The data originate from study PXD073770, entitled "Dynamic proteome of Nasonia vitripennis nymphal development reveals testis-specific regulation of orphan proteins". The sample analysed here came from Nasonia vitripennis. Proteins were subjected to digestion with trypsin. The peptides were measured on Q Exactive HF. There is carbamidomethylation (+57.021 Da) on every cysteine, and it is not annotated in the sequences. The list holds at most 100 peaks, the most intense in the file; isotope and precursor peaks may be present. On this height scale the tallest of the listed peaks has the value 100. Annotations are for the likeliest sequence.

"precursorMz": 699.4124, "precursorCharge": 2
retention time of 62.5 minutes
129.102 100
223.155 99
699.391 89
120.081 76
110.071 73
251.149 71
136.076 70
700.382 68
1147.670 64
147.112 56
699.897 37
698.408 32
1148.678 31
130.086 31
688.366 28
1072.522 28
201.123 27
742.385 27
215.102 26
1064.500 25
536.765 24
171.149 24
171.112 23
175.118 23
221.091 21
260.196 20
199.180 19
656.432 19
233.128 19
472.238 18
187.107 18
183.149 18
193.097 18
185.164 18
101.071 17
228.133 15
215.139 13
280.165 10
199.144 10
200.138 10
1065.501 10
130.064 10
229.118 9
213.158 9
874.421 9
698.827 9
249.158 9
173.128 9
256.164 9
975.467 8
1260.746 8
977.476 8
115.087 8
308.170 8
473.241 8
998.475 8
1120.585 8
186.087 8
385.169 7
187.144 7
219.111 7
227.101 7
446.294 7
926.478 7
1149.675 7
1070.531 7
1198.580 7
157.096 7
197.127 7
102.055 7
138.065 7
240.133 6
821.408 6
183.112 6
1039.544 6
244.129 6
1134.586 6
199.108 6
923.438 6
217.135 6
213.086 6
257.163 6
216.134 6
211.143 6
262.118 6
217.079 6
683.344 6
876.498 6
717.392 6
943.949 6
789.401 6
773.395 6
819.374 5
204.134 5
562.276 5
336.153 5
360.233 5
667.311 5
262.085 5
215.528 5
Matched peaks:
m/z 110.071: imm H
m/z 129.102: y1-H2O
m/z 130.086: y1-NH3
m/z 136.076: imm Y
m/z 147.112: y1
m/z 223.155: a2
m/z 251.149: b2
m/z 260.196: y2
m/z 308.170: b3
m/z 446.294: y4
m/z 656.432: y6
m/z 742.385: b7
m/z 1039.544: b10
m/z 1147.670: y11
m/z 1148.678: y11 isotope
m/z 1149.675: y11 2nd isotope
m/z 1260.746: y12
Call: HIGITGYPISVLK, 0.99
Modifications: none
Elemental formula: C66H108N16O17
Calculated mass: 1396.8078 Da
Cleavages seen: 8 of 12
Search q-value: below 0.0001
From protein: NADP-dependent oxidoreductase domain-containing protein (100114845, A0A7M7J559)
Location: 299-311
Measured neutral mass: 1396.810 Da